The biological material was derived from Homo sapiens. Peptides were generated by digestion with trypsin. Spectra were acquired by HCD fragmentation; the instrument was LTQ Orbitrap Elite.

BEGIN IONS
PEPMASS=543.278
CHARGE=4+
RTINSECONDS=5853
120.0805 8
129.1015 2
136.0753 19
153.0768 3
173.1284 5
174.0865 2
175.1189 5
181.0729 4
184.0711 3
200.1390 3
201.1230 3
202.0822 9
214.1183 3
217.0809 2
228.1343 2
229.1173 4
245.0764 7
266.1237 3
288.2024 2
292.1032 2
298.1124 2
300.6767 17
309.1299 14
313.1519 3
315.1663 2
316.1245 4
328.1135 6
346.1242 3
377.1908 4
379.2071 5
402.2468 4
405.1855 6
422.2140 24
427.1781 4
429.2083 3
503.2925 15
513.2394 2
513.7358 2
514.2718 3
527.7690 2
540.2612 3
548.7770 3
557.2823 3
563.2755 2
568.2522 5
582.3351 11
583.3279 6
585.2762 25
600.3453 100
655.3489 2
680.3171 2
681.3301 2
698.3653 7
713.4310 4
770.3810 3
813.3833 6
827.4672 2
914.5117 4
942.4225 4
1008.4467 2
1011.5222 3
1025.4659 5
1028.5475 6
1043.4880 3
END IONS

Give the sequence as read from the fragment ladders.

With a charge of 4+, the precursor at m/z 543.278 amounts to 2169.083 Da as a neutral molecule.

We read the y series from the C-terminus, starting from water plus a proton (19.018):
y1 175.1189: +156.1011 = R
y2 288.2024: +113.0835 = L/I
y3 402.2468: +114.0444 = N
y4 503.2925: +101.0457 = T
y5 600.3453: +97.0528 = P
y6 713.4310: +113.0857 = L/I
y7 827.4672: +114.0362 = N
y8 914.5117: +87.0445 = S
y9 1028.5475: +114.0358 = N
From the end of the y ladder to the whole peptide (MH+): 1141.54 = an unresolved gap

b series from the N-terminal end, starting value H+ (1.007):
b1 181.0729: +180.0656 = H with the terminal +43.01
b2 309.1299: +128.0570 = Q
b3 422.2140: +113.0841 = L/I
b4 585.2762: +163.0622 = Y
b5 698.3653: +113.0891 = L/I
b6 813.3833: +115.0180 = D
b7 942.4225: +129.0392 = E
b8 1043.4880: +101.0655 = T

Joining the ladders at b 1043.4880 and y 1028.5475: 99.06 = V

For the matched peptide, (+43.01)-HQLYIDETVNSNIPTNLR, the calculated mass is 2169.081 Da. These steps cannot tell L from I.

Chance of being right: 0.85
Ions assigned: Imm-Y = 136.0753 | a1 = 153.0768 | internal TV-CO = 173.1284 | internal NS-CO = 174.0865 | y1 = 175.1189 | b1 = 181.0729 | internal NS-H2O = 184.0711 | internal NI-CO = 200.1390 | internal TV = 201.1230 | internal NS = 202.0822 | internal VN = 214.1183 | internal DE-CO = 217.0809 | internal NI = 228.1343 | internal ID = 229.1173 | internal DE = 245.0764 | y2 = 288.2024 | b2-NH3 = 292.1032 | internal NSN-H2O = 298.1124 | y5++ = 300.6767 | b2 = 309.1299 | internal PTN = 313.1519 | internal TVN = 315.1663 | internal NSN = 316.1245 | internal DET-H2O = 328.1135 | internal DET = 346.1242 | y3 = 402.2468 | b3-NH3 = 405.1855 | b3 = 422.2140 | internal NSNI = 429.2083 | y4 = 503.2925 | b8-H2O++ = 513.2394 | b8-NH3++ = 513.7358 | a4 = 557.2823 | b4-NH3 = 568.2522 | y5-H2O = 582.3351 | b4 = 585.2762 | y5 = 600.3453 | b5-NH3 = 681.3301 | b5 = 698.3653 | y6 = 713.4310 | b6 = 813.3833 | y7 = 827.4672 | y8 = 914.5117 | b7 = 942.4225 | y9-NH3 = 1011.5222 | b8-H2O = 1025.4659 | y9 = 1028.5475 | b8 = 1043.4880